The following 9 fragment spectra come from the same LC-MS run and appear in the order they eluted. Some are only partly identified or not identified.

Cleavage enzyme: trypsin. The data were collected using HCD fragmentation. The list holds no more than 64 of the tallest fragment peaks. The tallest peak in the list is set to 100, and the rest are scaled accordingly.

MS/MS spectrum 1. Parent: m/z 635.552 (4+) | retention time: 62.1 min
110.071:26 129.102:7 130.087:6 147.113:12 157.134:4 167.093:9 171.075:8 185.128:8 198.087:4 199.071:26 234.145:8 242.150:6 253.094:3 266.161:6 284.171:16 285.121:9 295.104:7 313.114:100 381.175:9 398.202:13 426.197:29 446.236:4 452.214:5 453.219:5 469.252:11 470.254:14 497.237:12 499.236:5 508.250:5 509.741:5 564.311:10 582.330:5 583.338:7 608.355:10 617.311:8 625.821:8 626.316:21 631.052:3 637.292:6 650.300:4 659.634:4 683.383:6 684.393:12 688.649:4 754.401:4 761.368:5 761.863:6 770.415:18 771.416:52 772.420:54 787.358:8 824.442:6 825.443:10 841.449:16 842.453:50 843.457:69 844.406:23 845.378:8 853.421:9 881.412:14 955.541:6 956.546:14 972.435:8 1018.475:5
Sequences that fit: {"RTSYEPFHPGPSPVDH(+57.02)DSLESK": "long shot", "RTSYEPFHPGPSPVD(+57.02)HDSLESK": "long shot", "RTSYEPFHPGPSPVDHD(+57.02)SLESK": "long shot", "RTSYEPFHPGPSPVDHDSLE(+57.02)SK": "long shot"}
The peaks do not settle the modification site.
Assigned peaks for the first candidate: 147.113 (y1 +K), 234.145 (y2 +S), 761.368 (y14++), 508.250 (b4), 637.292 (b5 +E), 881.412 (b7 +PF), 1018.475 (b8 +H), 509.741 (b8++), 659.634 (b17+++), 688.649 (b18+++ +S), 129.102 (y1-H2O), 130.087 (y1-NH3), 853.421 (a7), 631.052 (parent-H2O++++), 110.071 (imm. H), 761.863 (y14++ isotope)

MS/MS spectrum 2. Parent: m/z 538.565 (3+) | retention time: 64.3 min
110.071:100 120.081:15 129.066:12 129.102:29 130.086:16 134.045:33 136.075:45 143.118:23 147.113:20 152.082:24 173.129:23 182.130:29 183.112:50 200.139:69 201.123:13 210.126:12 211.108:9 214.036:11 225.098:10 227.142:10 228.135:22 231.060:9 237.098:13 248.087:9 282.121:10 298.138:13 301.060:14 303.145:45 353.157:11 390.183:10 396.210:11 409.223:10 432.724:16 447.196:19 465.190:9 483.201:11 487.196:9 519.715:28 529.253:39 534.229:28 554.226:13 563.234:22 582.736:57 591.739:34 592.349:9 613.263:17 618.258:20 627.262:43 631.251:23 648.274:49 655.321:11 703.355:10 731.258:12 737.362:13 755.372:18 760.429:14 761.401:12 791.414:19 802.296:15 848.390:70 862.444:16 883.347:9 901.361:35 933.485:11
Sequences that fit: {"(+42.01)-HGSYEDAVHSGALND": "toss-up"}
Assigned peaks: 134.045 (y1 +D), 248.087 (y2 +N), 237.098 (b2 +(+42.01)-HG), 487.196 (b4 +SY), 731.258 (b6 +ED), 802.296 (b7 +A), 901.361 (b8 +V), 519.715 (b9++ +H), 563.234 (b10++ +S), 591.739 (b11++ +G), 627.262 (b12++ +A), 231.060 (y2-NH3), 883.347 (b8-H2O), 554.226 (b10-H2O++), 582.736 (b11-H2O++), 618.258 (b12-H2O++), 152.082 (a1), 282.121 (internal HSG), 353.157 (internal HSGA), 110.071 (imm. H), 136.075 (imm. Y)

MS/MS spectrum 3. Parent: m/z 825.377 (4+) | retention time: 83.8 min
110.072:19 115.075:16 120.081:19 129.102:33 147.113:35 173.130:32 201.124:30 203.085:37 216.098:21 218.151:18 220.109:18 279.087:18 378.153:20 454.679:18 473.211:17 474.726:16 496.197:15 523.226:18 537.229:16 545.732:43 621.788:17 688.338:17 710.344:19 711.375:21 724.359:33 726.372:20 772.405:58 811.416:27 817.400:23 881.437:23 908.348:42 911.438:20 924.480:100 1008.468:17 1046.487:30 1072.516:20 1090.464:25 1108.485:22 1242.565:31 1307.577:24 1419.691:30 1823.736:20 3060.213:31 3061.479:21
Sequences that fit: {"M(+15.99)MVDKDGDVTVTNDGATILSMM(+31.99)DVDHQIAK": "long shot", "M(+15.99)MVDKDGDVTVTNDGATILSM(+31.99)MDVDHQIAK": "long shot", "MM(+15.99)VDKDGDVTVTNDGATILSM(+31.99)MDVDHQIAK": "long shot"}
The peaks do not settle the modification site.
Assigned peaks for the first candidate: 147.113 (y1 +K), 218.151 (y2 +A), 711.375 (y6), 710.344 (y12++), 817.400 (y14++ +TI), 881.437 (y16++ +GA), 1046.487 (y19++ +TND), 279.087 (b2 +M(+15.99)M), 378.153 (b3 +V), 908.348 (b8), 454.679 (b8++), 1108.485 (b10 +VT), 129.102 (y1-H2O), 201.124 (y2-NH3), 1090.464 (b10-H2O), 545.732 (b10-H2O++), 110.072 (imm. H)

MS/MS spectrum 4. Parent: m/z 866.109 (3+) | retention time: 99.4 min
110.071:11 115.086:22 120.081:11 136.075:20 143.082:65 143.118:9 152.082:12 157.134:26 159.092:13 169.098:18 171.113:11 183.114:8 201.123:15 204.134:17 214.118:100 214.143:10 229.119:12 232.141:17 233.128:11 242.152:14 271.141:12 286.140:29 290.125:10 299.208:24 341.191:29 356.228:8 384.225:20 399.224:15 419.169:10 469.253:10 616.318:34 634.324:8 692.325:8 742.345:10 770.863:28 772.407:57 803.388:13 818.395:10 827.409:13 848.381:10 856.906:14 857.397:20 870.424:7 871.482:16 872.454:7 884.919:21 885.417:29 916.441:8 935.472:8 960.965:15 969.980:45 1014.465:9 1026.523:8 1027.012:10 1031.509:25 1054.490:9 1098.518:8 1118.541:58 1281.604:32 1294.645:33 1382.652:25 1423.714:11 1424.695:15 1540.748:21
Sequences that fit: {"MAKAAAIGIDLGTTYSC(+57.02)VGVFQHGK selected as M+1": "near certain"}
Calculated mass: 2594.2985 Da; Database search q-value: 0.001
Assigned peaks: 204.134 (y2 +GK), 341.191 (y3 +H), 469.253 (y4 +Q), 616.318 (y5 +F), 772.407 (y7 +GV), 871.482 (y8 +V), 1031.509 (y9 +C(+57.02)), 1118.541 (y10 +S), 1281.604 (y11 +Y), 1382.652 (y12 +T), 742.345 (y13++ +T), 1540.748 (y14 +G), 770.863 (y14++), 827.409 (y15++ +L), 884.919 (y16++ +D), 969.980 (y18++ +GI), 1026.523 (y19++ +I), 1014.465 (y9-NH3), 818.395 (y15-H2O++), 960.965 (y18-H2O++), 115.086 (internal AA-CO), 143.082 (internal AA), 143.118 (internal IG-CO), 171.113 (internal IG), 201.123 (internal ID-CO), 214.118 (internal AAA), 229.119 (internal ID), 242.152 (internal AIG), 286.140 (internal GID), 399.224 (internal IGID), 110.071 (imm. H), 120.081 (imm. F), 136.075 (imm. Y), 885.417 (y16++ isotope)

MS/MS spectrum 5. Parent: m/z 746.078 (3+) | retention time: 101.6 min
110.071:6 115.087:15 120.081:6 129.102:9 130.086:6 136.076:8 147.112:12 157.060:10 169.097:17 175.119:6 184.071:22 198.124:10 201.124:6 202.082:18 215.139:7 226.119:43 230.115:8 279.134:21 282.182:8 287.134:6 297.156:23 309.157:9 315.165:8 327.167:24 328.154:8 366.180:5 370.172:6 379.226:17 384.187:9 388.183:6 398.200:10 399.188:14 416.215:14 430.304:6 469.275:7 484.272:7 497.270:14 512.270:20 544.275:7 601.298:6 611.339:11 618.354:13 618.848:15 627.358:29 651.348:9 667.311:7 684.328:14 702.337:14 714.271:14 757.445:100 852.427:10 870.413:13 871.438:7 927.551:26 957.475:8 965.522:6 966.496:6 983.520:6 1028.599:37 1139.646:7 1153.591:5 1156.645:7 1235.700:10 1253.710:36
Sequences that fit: {"(+57.02)-GSITQGTPALPQTGIPTEALVK": "likely"}
Assigned peaks: 147.112 (y1 +K), 430.304 (y4 +ALV), 757.445 (y7 +PTE), 379.226 (y7++), 927.551 (y9 +GI), 1028.599 (y10 +T), 1156.645 (y11 +Q), 1253.710 (y12 +P), 627.358 (y12++), 202.082 (b2 +(+57.02)-GS), 315.165 (b3 +I), 416.215 (b4 +T), 544.275 (b5 +Q), 601.298 (b6 +G), 702.337 (b7 +T), 983.520 (b10 +PAL), 129.102 (y1-H2O), 130.086 (y1-NH3), 1139.646 (y11-NH3), 1235.700 (y12-H2O), 618.354 (y12-H2O++), 618.848 (y12-NH3++), 184.071 (b2-H2O), 297.156 (b3-H2O), 398.200 (b4-H2O), 684.328 (b7-H2O), 852.427 (b9-H2O), 965.522 (b10-H2O), 966.496 (b10-NH3), 169.097 (internal PA), 198.124 (internal PQ-CO), 201.124 (internal SI), 215.139 (internal IT), 226.119 (internal PQ), 230.115 (internal TQ), 282.182 (internal PAL), 287.134 (internal TQG), 309.157 (internal PQT-H2O), 327.167 (internal PQT), 384.187 (internal QGTP), 388.183 (internal TQGT), 399.188 (internal PTEA), 497.270 (internal PQTGI), 512.270 (internal PTEAL), 611.339 (internal PTEALV)

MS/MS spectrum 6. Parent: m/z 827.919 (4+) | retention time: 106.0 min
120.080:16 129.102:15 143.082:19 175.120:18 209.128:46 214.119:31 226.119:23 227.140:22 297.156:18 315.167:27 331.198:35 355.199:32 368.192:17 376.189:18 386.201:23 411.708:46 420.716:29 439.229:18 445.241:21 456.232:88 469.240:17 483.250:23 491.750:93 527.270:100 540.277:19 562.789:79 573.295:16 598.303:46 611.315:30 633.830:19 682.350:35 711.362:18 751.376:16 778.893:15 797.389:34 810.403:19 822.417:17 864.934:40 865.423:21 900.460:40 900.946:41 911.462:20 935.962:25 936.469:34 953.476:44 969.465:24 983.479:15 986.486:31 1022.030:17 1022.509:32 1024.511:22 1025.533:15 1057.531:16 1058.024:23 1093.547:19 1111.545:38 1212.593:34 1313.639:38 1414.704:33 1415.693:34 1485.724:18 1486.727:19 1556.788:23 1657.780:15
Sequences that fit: {"(+42.01)-LAQQQASAAAAAAAATAAATAATTTSAGVSHQNPSK": "toss-up"}
Assigned peaks: 331.198 (y3 +PSK), 445.241 (y4 +N), 573.295 (y5 +Q), 797.389 (y7 +SH), 953.476 (y9 +GV), 1024.511 (y10 +A), 1111.545 (y11 +S), 1212.593 (y12 +T), 1313.639 (y13 +T), 1414.704 (y14 +T), 1485.724 (y15 +A), 1556.788 (y16 +A), 778.893 (y16++), 864.934 (y18++ +AT), 900.460 (y19++ +A), 935.962 (y20++ +A), 986.486 (y21++ +T), 1057.531 (y23++ +AA), 227.140 (b2 +(+42.01)-LA), 355.199 (b3 +Q), 483.250 (b4 +Q), 611.315 (b5 +Q), 682.350 (b6 +A), 911.462 (b9 +SAA), 129.102 (y1-H2O), 214.119 (y4-H2O++), 936.469 (y9-NH3), 1093.547 (y11-H2O), 209.128 (b2-H2O), 751.376 (b7-H2O), 822.417 (b8-H2O), 143.082 (internal AA), 315.167 (internal AAAT), 1058.024 (y23++ isotope), 1486.727 (y15 isotope)

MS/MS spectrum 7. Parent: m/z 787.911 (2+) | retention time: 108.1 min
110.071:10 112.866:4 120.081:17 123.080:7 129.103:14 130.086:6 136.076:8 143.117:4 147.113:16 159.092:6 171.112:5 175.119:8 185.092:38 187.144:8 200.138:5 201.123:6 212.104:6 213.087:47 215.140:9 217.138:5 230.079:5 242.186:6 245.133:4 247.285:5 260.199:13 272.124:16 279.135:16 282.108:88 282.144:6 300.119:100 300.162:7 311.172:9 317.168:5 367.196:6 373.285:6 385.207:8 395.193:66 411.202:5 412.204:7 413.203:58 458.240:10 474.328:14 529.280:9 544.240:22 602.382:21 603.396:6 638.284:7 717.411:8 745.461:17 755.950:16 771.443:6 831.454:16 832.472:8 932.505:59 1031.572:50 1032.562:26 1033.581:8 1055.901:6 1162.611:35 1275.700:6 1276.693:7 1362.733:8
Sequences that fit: {"(+26.02)-DASLMVTNDGATILK": "very likely"}
Calculated mass: 1573.8022 Da; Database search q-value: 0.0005
Assigned peaks: 147.113 (y1 +K), 260.199 (y2 +L), 373.285 (y3 +I), 474.328 (y4 +T), 602.382 (y6 +GA), 717.411 (y7 +D), 831.454 (y8 +N), 932.505 (y9 +T), 1031.572 (y10 +V), 1162.611 (y11 +M), 1275.700 (y12 +L), 1362.733 (y13 +S), 213.087 (b2 +(+26.02)-DA), 300.119 (b3 +S), 413.203 (b4 +L), 544.240 (b5 +M), 129.103 (y1-H2O), 130.086 (y1-NH3), 242.186 (y2-H2O), 458.240 (y9-NH3++), 282.108 (b3-H2O), 395.193 (b4-H2O), 185.092 (a2), 272.124 (a3), 385.207 (a4), 187.144 (internal TI-CO), 201.123 (internal SL), 215.140 (internal TI), 217.138 (internal LM-CO), 230.079 (internal ND), 245.133 (internal LM), 1276.693 (y12 isotope)

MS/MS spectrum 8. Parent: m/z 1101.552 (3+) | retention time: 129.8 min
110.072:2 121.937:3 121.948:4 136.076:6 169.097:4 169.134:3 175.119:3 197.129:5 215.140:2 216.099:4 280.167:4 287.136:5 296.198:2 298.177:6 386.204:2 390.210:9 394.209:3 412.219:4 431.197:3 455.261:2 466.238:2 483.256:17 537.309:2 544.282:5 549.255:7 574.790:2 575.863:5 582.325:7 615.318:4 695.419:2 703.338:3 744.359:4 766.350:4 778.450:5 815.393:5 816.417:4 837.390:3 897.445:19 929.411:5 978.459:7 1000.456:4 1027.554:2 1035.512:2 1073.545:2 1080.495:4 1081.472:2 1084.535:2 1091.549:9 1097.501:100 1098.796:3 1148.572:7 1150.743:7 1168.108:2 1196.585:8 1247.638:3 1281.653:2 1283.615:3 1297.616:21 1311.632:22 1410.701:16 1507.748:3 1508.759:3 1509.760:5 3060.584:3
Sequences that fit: {"(+42.01)-MKEIAEAYLGYPVTNAVITVPAYFNDSQR": "very likely"}
Calculated mass: 3301.6329 Da; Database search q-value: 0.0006
Assigned peaks: 175.119 (y1 +R), 390.210 (y3 +SQ), 766.350 (y6 +FND), 929.411 (y7 +Y), 1000.456 (y8 +A), 1097.501 (y9 +P), 549.255 (y9++), 1196.585 (y10 +V), 1297.616 (y11 +T), 1410.701 (y12 +I), 1509.760 (y13 +V), 431.197 (b3 +(+42.01)-MKE), 216.099 (b3++), 544.282 (b4 +I), 615.318 (b5 +A), 744.359 (b6 +E), 815.393 (b7 +A), 978.459 (b8 +Y), 1091.549 (b9 +L), 1148.572 (b10 +G), 574.790 (b10++), 1311.632 (b11 +Y), 1507.748 (b13 +PV), 897.445 (b16++ +TNA), 1073.545 (b9-H2O), 169.097 (internal PA), 169.134 (internal PV-CO), 197.129 (internal PV), 215.140 (internal IT), 280.167 (internal PVT-H2O), 287.136 (internal TNA), 298.177 (internal PVT), 386.204 (internal VTNA), 412.219 (internal PVTN), 483.256 (internal PVTNA), 582.325 (internal PVTNAV), 136.076 (imm. Y), 1508.759 (b13 isotope)

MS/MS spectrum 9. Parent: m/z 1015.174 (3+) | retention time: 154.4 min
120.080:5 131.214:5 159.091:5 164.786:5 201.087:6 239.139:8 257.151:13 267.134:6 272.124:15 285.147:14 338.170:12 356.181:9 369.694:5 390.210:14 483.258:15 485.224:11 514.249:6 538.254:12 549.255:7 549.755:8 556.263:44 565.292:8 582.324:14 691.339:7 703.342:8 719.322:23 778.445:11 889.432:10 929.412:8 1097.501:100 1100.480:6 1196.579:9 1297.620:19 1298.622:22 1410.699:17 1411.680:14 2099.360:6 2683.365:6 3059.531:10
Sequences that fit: {"(+42.01)-EIAEAYLGYPVTNAVITVPAYFNDSQR": "toss-up"}
Assigned peaks: 390.210 (y3 +SQR), 929.412 (y7), 1097.501 (y9 +PA), 549.255 (y9++), 1196.579 (y10 +V), 1297.620 (y11 +T), 1410.699 (y12 +I), 285.147 (b2 +(+42.01)-EI), 356.181 (b3 +A), 485.224 (b4 +E), 556.263 (b5 +A), 719.322 (b6 +Y), 889.432 (b8 +LG), 267.134 (b2-H2O), 338.170 (b3-H2O), 538.254 (b5-H2O), 257.151 (a2), 201.087 (internal AE), 272.124 (internal AEA), 483.258 (internal PVTNA), 582.324 (internal PVTNAV), 120.080 (imm. F), 549.755 (y9++ isotope), 1298.622 (y11 isotope)